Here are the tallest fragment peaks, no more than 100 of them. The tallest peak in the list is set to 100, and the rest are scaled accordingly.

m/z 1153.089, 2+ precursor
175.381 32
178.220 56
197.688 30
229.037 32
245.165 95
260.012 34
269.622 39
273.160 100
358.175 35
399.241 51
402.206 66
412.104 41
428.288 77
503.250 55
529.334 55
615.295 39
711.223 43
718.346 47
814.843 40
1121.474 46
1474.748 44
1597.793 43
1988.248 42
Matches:
  [+26.0157]-VFETSQITETSNWNLTPIAK, 40%
Observed mass: 2304.163 Da
Marked peaks: [(245.165, "a2"), (273.160, "b2"), (402.206, "b3"), (428.288, "y4"), (503.250, "b4"), (529.334, "y5"), (718.346, "b6"), (1474.748, "y13")]

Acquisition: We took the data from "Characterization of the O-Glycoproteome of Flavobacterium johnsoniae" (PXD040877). Sample: Flavobacterium johnsoniae UW101. Sample conditions: strain: UW101; extract: SDS-PAGE gel bands, trypsin digest. Digested with trypsin. MS/MS acquired on Orbitrap Fusion Lumos.